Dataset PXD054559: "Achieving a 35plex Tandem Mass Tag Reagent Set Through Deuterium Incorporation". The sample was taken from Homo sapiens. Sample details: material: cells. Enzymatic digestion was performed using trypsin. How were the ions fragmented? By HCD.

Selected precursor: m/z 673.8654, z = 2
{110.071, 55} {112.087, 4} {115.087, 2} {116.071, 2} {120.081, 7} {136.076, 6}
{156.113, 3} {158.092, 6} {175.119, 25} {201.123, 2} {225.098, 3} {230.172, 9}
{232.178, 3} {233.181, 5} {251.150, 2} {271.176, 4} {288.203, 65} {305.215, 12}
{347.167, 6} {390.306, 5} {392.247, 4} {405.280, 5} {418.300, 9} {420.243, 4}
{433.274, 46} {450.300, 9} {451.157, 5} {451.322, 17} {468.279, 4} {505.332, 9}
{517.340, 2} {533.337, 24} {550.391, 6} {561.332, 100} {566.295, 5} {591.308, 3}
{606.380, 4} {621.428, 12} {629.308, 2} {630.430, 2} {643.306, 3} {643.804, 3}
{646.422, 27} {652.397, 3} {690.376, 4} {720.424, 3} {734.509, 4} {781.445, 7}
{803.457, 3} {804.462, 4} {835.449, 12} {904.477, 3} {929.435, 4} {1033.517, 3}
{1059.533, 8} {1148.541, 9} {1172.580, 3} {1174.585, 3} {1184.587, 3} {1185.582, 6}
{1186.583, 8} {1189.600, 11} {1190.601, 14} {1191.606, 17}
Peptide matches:
* (tmtpro)-ISFEYDLR: 0.99
Molecular formula: C56[13C]7H96N12[15N]2O18; Monoisotopic mass: 1345.7203 Da; Error: -3.0 ppm; Bonds covered: 6 of 7
Assigned peaks:
  288.203 y2
  175.119 y1
  305.215 whole tag
  505.332 b2
  418.300 b1
  1059.533 b6
  120.081 imm F
  781.445 b4
  158.092 y1-NH3
  136.076 imm Y
  390.306 a1
  566.295 y4
  271.176 y2-NH3
  112.087 imm R-NH3
  929.435 y7
  652.397 b3